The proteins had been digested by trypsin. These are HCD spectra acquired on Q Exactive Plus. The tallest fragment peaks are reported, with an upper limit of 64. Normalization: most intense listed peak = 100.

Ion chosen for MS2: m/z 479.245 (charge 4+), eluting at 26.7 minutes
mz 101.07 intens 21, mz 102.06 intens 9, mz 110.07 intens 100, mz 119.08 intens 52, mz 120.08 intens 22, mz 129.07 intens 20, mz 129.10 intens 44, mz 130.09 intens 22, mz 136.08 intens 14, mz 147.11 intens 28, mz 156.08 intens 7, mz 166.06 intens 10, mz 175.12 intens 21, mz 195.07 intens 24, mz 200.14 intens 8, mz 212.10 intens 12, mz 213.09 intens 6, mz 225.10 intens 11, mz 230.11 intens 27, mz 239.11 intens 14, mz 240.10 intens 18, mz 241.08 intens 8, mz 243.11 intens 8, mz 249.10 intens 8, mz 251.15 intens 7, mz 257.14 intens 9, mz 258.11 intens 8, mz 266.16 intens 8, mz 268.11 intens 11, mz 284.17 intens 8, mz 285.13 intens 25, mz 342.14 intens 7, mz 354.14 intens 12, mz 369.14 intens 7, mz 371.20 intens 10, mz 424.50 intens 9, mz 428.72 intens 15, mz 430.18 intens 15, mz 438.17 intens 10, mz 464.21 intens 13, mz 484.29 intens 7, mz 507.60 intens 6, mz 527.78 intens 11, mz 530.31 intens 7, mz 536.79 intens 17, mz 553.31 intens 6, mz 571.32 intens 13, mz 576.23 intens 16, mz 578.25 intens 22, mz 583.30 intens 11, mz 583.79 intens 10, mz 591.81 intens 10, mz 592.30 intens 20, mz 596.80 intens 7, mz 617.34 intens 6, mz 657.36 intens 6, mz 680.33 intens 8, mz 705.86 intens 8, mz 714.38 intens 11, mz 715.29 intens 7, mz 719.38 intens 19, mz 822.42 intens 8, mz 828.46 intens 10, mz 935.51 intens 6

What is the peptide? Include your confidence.
TQEQNIQHLNHSLSHK (confident, 99%)

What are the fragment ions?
{"110.07": "immonium H", "129.10": "y1-H2O", "147.11": "y1", "230.11": "b2", "130.09": "y1-NH3", "101.07": "immonium Q", "592.30": "y10-NH3++", "536.79": "y9++", "571.32": "y5", "212.10": "b2-H2O", "527.78": "y9-H2O++", "714.38": "y12++", "591.81": "y10-H2O++", "371.20": "y3", "102.06": "immonium E", "822.42": "y7", "284.17": "y2", "266.16": "y2-H2O", "705.86": "y12-NH3++", "484.29": "y4", "213.09": "b2-NH3", "657.36": "y11++", "935.51": "y8", "553.31": "y5-H2O"}

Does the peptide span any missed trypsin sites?
No missed cleavages.

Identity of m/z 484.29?
The peak at m/z 484.29 is the ion y4, which here means the last 4 residues (LSHK), charge 1+.